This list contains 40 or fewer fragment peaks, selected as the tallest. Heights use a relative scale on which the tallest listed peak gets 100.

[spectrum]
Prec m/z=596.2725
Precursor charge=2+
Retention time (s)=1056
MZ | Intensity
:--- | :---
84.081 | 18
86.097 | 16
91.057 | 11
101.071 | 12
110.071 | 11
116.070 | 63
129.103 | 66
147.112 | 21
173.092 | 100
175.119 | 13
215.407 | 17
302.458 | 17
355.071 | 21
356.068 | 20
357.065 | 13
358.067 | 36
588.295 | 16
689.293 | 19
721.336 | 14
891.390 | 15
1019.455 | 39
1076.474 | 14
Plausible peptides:
* C[Carbamidomethyl]RGESVTTQGP | good, 90%
Elemental formula: C46H78N16O19S | Calculated mass: 1190.5350 Da | Mass error: -3.8 ppm | Intensity explained: 46% | Cleavages seen: 4 of 10 | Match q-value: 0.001 | Protein: Succinate dehydrogenase [ubiquinone] iron-sulfur subunit, mitochondrial (A0A7M6UNT9) | Location: 320-330 | Protein's organism: Nasonia vitripennis | Order not shown by the fragments: C1-V6
Annotation: Q immonium 101.071, y1 116.070, y2 173.092, b6 689.293, b8 891.390, b9 1019.455, b10 1076.474

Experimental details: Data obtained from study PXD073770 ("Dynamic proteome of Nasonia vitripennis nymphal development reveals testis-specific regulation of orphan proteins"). Species of origin: Nasonia vitripennis. The proteins were cleaved with trypsin. Acquisition instrument: Q Exactive HF.